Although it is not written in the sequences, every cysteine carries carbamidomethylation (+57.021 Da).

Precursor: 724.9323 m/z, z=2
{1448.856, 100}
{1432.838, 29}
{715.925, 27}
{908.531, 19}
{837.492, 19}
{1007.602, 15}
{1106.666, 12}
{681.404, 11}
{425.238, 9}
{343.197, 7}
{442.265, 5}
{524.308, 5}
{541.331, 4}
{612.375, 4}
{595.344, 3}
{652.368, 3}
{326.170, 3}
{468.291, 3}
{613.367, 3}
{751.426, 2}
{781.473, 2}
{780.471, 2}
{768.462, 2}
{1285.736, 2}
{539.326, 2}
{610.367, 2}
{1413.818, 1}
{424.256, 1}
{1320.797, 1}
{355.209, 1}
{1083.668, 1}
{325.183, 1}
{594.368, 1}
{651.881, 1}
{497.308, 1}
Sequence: QK[+86.0368]VVAGVAAALAHK
Certainty: probable
Other contenders: none found
Elemental formula: C65H113N19O18 | Error: -0.7 ppm | Intensity explained: 87% | Cleavages seen: 12 of 13 | Order taken from the database: A12-H13
Peak annotations: [(325.183, "b2-H2O"), (326.170, "b2-NH3"), (343.197, "b2"), (355.209, "y3"), (424.256, "b3-H2O"), (425.238, "b3-NH3"), (442.265, "b3"), (468.291, "y4"), (524.308, "b4-NH3"), (539.326, "y5"), (541.331, "b4"), (595.344, "b5-NH3"), (610.367, "y6"), (612.375, "b5"), (651.881, "b13^2"), (652.368, "b6-NH3"), (681.404, "y7"), (715.925, "parent-H2O^2"), (768.462, "b7"), (780.471, "y8"), (781.473, "y8 isotope"), (837.492, "y9"), (908.531, "y10"), (1007.602, "y11"), (1106.666, "y12"), (1320.797, "y13"), (1448.856, "parent")]

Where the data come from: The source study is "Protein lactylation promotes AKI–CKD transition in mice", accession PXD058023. In terms of species, the sample is from Mus musculus. Experimental condition: material: kidney. Proteolysis was carried out with trypsin. Which instrument? timsTOF Pro. Where isotope peaks gave a fragment's charge, it was converted to its singly charged m/z.